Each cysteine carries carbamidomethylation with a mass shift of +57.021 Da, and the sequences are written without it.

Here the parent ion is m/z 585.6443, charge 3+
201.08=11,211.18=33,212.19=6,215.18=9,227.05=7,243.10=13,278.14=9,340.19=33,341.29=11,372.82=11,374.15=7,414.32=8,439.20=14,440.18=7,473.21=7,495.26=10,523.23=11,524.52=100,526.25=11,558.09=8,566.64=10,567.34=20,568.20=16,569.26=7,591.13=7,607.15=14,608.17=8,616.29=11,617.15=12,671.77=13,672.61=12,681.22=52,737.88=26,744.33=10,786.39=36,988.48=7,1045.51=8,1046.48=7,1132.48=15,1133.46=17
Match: AIPLEVSGPFHSELMK, probability 99%
Formula: C80H127N19O23S | Monoisotopic mass: 1753.9073 Da | Precursor error: +2.2 ppm | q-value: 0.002 | From protein: Malonyl CoA-acyl carrier protein transacylase (fabD, P71019) | Position in protein: 191-206 | Species: Bacillus subtilis | Stretches of unproven order: A1-I2, P3-L4, P9-F10, S12-L14, M15-K16
Assigned peaks: 278.14: y2+, 372.82: y6++, 374.15: y3-NH3+, 523.23: y9++, 524.52: y14+++, 566.64: y10++, 607.15: y5+, 616.29: y11++, 671.77: y12-H2O++, 681.22: y12++, 744.33: y6+, 786.39: y14++, 988.48: y8+, 1045.51: y9+, 1132.48: y10+

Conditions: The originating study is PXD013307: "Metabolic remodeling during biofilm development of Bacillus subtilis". Biological source: Bacillus subtilis subsp. subtilis NCIB 3610 = ATCC 6051 = DSM 10. Protease used: trypsin. The technique used to fragment the peptides was HCD. MS2 resolution: low (0.5 m/z tolerance).